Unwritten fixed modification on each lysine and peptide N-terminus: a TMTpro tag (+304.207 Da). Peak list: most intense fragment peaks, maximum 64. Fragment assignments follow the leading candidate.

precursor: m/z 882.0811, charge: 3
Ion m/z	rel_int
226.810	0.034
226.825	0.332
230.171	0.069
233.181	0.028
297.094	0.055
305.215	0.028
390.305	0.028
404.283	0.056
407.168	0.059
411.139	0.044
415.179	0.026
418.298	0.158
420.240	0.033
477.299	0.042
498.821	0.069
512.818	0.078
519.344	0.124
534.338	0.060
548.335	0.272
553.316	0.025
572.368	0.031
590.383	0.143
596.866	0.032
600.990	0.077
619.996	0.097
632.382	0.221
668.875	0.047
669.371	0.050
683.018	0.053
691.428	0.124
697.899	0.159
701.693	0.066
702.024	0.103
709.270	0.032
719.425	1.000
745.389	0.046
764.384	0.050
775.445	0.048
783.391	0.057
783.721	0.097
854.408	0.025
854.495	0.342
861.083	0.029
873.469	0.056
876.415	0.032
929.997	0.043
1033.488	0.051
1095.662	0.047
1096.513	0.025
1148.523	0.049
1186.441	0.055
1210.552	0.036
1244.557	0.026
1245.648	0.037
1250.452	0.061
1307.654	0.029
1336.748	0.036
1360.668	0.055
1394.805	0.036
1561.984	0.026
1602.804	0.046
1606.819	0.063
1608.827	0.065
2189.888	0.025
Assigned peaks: {"297.09": "y2", "305.22": "tag ion", "411.14": "y4", "477.30": "b3^2", "512.82": "b4^2", "548.34": "b5^2", "596.87": "b6^2", "632.38": "b7^2", "697.90": "b8^2", "876.42": "prec-NH3^3", "1095.66": "b5", "1186.44": "y13-CH4SO", "1250.45": "y13", "1394.81": "b8"}
Likeliest peptide: KESAAPAMPGHDGMGGMGGM[Oxidation]M [55%] / KESAAPAMPGHDGMGGMGGMM[Oxidation] [35%]
These differ only in where the modification sits.
Organism: Bdellovibrio bacteriovorus

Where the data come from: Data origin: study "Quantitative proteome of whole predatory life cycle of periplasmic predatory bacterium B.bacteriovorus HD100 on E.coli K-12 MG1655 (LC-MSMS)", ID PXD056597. The origin of the sample is Bdellovibrio bacteriovorus HD100. Experimental condition: strain: HD100 and K-12 MG1655; material: cell pellet; genotype: wild type; medium: Ca/HEPES buffer. Enzyme used for proteolysis: trypsin. Instrument used: Orbitrap Fusion Lumos.